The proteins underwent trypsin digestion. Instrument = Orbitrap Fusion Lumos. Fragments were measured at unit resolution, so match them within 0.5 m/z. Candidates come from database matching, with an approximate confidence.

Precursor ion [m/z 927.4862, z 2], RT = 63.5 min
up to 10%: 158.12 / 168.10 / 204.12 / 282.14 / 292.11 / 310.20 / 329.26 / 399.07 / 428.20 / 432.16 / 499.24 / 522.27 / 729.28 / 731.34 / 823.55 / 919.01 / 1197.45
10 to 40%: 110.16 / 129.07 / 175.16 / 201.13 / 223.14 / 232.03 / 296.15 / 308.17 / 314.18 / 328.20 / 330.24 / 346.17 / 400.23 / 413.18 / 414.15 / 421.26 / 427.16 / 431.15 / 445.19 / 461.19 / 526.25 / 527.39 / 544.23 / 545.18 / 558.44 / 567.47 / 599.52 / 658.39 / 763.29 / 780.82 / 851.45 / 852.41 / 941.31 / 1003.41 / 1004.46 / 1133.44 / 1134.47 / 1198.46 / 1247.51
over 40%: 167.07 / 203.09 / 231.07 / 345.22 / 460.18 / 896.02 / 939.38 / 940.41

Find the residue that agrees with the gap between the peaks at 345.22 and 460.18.
Between the peaks lies a gap of 114.96, matching aspartate (D), for which the residue mass is 115.03.

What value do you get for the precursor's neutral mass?
1852.958 Da, calculated as (m/z − 1.00728) × 2.

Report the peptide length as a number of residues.
It contains 16 residues.

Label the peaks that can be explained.
175.16 -> y1, 345.22 -> y3, 460.18 -> y4, 1003.41 -> y9, 1197.45 -> y10, 599.52 -> y10 2+, 231.07 -> b2, 330.24 -> b3, 431.15 -> b4, 544.23 -> b5, 851.45 -> b7, 158.12 -> y1-NH3, 328.20 -> y3-NH3, 413.18 -> b4-H2O, 526.25 -> b5-H2O, 203.09 -> a2, 414.15 -> b4-H2O isotope, 432.16 -> b4 isotope, 461.19 -> y4 isotope, 527.39 -> b5-H2O isotope

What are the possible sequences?
* MVVTLIH[Carbamidomethyl]PIAM[Oxidation]DDGLR - good, 90%